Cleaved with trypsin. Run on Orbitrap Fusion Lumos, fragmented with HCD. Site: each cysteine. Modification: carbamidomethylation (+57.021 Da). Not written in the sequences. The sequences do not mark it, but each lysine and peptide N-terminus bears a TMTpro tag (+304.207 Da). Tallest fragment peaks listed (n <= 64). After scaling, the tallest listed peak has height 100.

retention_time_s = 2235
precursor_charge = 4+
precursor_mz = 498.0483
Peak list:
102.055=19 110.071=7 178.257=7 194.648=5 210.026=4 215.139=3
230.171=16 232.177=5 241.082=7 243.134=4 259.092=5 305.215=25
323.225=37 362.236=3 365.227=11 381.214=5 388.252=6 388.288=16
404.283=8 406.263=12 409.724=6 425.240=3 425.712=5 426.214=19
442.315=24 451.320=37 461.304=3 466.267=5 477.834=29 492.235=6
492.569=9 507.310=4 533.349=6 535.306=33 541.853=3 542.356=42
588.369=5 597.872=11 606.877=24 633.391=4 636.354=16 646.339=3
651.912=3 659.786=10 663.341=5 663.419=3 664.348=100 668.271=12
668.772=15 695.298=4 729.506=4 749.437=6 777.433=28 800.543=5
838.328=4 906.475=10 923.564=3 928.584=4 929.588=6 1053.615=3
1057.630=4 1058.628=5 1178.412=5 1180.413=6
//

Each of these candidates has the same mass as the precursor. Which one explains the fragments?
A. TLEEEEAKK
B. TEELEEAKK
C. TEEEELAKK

Answer B: TEELEEAKK. The counts of b and y ions that match are 8 for A, 11 for B and 7 for C.

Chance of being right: 99%
Annotation:
664.35: b3
542.36: y4 2+
451.32: y1
535.31: b2
477.83: y3 2+
777.43: b4
305.22: tag ion
606.88: y5 2+
442.32: y2 2+
102.06: imm E
636.35: a3
406.26: b1
597.87: y5-H2O 2+
906.48: b5
241.08: internal EE-H2O
749.44: a4
533.35: y4-H2O 2+
259.09: internal EE
243.13: internal EL
507.31: a2
633.39: internal EAK
646.34: b3-H2O
663.42: y6 2+
215.14: internal EL-CO